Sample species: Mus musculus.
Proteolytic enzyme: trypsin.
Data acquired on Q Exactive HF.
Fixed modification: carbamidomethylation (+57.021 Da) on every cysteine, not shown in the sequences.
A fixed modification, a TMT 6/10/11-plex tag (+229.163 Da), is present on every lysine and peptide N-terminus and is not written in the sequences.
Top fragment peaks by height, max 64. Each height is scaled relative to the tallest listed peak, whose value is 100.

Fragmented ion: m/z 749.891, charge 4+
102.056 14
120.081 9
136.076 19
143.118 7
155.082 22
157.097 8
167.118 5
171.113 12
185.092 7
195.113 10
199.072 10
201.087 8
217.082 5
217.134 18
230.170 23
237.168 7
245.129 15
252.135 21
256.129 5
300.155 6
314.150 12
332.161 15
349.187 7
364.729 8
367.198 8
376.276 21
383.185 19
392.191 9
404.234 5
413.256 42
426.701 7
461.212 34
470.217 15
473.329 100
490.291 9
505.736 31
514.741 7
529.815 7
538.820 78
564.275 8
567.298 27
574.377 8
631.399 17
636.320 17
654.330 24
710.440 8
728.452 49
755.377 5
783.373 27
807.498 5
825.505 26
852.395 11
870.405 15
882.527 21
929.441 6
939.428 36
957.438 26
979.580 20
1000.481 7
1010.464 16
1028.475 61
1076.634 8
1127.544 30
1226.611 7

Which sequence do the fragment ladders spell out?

Converting the precursor at m/z 749.891 (4+) to neutral mass gives 2995.535 Da.

y fragments, read from the C-terminus, starting with one water and one proton (19.018):
y1 376.276: +357.258 = K(+229.16)
y2 473.329: +97.053 = P
y3 574.377: +101.048 = T
y4 631.399: +57.022 = G
y5 728.452: +97.053 = P
y6 825.505: +97.053 = P
y7 882.527: +57.022 = G
y8 979.580: +97.053 = P
y9 1076.634: +97.054 = P
Between the last y ion and the whole peptide (MH+): 1919.91 = an open gap

b-ion series, N-terminus onward, starting at 1.007 (a proton):
b2 404.234: +403.227 = possibly S + S, after taking off the terminal +229.16
b3 567.298: +163.064 = Y
b4 654.330: +87.032 = S
b5 783.373: +129.043 = E
b6 870.405: +87.032 = S
b7 957.438: +87.033 = S
b8 1028.475: +71.037 = A
b9 1127.544: +99.069 = V
b10 1226.611: +99.067 = V

b 1226.611 plus y 1076.634 differs from the neutral mass plus two protons by 694.30 = an open gap

What the steps support is <gap 403.227>YSESSAVV<gap 694.30>PPGPPGTPK; they leave the rest open.

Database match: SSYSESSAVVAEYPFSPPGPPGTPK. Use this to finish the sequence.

Gap 403.227 -> (tmt)-SS (403.227)
Gap 694.30 -> AEYPFS (694.296)
Its calculated mass is 2995.522 Da, and the precursor gives 2995.535.

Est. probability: 0.99
Marked peaks:
473.329,y2
538.820,y9²⁺
1028.475,b8
728.452,y5
413.256,y6²⁺
939.428,b7-H2O
1127.544,b9
567.298,b3
783.373,b5
957.438,b7
825.505,y6
654.330,b4
230.170,tag ion
155.082,int(PG)
376.276,y1
252.135,int(PPG)
882.527,y7
979.580,y8
136.076,imm(Y)
217.134,int(PF-CO)
631.399,y4
636.320,b4-H2O
1010.464,b8-H2O
332.161,int(PFS)
870.405,b6
245.129,int(PF)
102.056,imm(E)
171.113,int(AV)
314.150,int(PFS-H2O)
852.395,b6-H2O
195.113,int(PP)
199.072,int(SE-H2O)
120.081,imm(F)
490.291,y8²⁺
574.377,y3
1076.634,y9
364.729,y5²⁺
710.440,y5-H2O
157.097,int(SP-CO)
201.087,int(AE)
143.118,int(AV-CO)
1000.481,a8
237.168,y2²⁺
529.815,y9-H2O²⁺
185.092,int(SP)
1226.611,b10
349.187,int(PPGP)
300.155,int(VAE)
929.441,a7
755.377,a5
167.118,int(PP-CO)
404.234,b2
217.082,int(SE)
807.498,y6-H2O
256.129,int(PGT)